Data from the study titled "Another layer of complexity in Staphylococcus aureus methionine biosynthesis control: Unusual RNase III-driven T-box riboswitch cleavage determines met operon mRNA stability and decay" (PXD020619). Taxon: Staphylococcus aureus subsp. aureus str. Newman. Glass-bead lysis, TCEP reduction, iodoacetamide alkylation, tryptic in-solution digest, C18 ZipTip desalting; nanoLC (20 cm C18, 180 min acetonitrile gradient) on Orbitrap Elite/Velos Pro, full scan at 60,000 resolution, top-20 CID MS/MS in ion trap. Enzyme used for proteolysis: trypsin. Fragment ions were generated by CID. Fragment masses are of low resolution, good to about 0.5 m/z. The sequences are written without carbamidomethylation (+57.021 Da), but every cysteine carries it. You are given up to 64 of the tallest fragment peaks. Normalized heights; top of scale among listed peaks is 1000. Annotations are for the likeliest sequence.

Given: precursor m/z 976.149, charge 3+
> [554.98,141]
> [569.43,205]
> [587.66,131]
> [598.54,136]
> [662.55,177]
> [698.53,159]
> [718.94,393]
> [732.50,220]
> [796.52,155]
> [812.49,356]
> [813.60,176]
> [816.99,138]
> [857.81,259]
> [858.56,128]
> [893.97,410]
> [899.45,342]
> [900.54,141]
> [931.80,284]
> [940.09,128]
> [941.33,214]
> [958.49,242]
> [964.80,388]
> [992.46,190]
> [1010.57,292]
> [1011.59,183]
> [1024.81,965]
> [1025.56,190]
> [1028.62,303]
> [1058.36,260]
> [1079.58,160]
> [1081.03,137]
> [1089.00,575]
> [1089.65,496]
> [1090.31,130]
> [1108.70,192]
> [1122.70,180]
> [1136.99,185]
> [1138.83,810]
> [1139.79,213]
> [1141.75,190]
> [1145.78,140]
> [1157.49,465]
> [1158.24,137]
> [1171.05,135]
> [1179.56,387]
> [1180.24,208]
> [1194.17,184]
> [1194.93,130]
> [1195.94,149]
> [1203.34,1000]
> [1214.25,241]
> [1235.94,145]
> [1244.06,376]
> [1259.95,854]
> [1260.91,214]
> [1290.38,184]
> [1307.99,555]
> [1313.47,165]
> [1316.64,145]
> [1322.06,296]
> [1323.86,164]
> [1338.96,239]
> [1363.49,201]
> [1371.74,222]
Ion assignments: 569.43 [y4]; 698.53 [y5]; 812.49 [y6]; 899.45 [y7]; 1028.62 [y8]; 1141.75 [y9]; 1108.70 [b10]; 554.98 [b10 2+]; 598.54 [b11 2+]; 1323.86 [b12]; 662.55 [b12 2+]; 718.94 [b13 2+]; 1058.36 [b19 2+]; 1179.56 [b21 2+]; 1244.06 [b22 2+]; 1307.99 [b23 2+]; 1371.74 [b24 2+]; 813.60 [y6 isotope]; 900.54 [y7 isotope]
Possible sequences:
#1 MIVEQVAHTVSQLYDALESNEQQQR[Label:13C(6)15N(4)]	99%
Elemental formula: C117[13C]6H198N32[15N]4O44S; Organism: Staphylococcus aureus